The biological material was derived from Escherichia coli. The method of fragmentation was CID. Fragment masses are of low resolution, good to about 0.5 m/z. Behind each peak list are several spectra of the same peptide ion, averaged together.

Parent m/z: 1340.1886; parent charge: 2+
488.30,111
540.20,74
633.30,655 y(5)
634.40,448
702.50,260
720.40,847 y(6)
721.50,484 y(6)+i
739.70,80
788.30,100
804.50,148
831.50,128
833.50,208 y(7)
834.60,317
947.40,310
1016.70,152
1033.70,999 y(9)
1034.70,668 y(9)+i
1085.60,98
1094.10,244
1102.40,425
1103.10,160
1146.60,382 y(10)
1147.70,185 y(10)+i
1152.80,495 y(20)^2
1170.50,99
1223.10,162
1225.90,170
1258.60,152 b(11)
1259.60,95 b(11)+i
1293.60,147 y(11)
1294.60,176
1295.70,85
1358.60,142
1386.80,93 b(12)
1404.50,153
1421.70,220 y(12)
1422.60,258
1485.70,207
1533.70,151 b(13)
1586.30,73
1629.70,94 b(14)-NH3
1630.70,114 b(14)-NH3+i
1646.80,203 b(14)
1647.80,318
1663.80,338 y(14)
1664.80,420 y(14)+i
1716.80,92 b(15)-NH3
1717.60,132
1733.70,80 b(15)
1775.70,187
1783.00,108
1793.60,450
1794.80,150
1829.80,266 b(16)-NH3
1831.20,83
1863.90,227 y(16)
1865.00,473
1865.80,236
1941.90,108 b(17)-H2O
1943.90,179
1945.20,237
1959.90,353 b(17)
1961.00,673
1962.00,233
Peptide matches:
* VLYTPEIAENQQM[Oxidation]ISLLSPFQNK	very high
Explained intensity: 50%; Bond coverage: 11 of 22